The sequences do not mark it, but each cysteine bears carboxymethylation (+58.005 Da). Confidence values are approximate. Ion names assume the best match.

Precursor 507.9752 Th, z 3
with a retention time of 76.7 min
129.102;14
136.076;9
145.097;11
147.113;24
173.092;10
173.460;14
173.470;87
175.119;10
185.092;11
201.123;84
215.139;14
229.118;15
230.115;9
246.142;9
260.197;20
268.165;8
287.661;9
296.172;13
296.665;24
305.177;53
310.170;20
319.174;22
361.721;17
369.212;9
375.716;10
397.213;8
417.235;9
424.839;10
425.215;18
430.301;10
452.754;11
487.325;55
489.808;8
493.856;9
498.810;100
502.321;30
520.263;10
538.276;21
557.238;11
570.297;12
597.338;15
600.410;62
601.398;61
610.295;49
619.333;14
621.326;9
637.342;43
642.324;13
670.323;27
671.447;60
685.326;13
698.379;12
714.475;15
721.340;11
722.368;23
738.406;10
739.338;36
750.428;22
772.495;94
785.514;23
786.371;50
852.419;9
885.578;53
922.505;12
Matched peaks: 147.113 (y1); 260.197 (y2); 430.301 (y4); 487.325 (y5); 600.410 (y6); 671.447 (y7); 772.495 (y8); 885.578 (y9); 538.276 (b5); 637.342 (b6); 319.174 (b6²⁺); 750.428 (b7); 375.716 (b7²⁺); 922.505 (b9); 129.102 (y1-H2O); 305.177 (b3-H2O); 520.263 (b5-H2O); 619.333 (b6-H2O); 310.170 (b6-H2O²⁺); 417.235 (b8-H2O²⁺); 452.754 (b9-H2O²⁺)
Peptide: KHGNTVLTALGGILK, confident
Elemental formula: C68H120N20O19; Monoisotopic mass: 1520.9039 Da; Precursor mass error: -0.1 ppm; Matched intensity: 40%; Backbone bonds with an ion: 9 of 14; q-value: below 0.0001; Observed mass: 1520.904 Da; Residues whose order the peaks leave open: K1-T5, G12-I13

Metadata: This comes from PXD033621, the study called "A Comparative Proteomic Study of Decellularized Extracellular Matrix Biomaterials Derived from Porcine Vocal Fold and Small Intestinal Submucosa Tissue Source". The biological source of the sample is Sus scrofa. The sample: material: vocal fold; treatment: native (not decellularized). The enzyme used for digestion was trypsin. These spectra were measured on Orbitrap Fusion.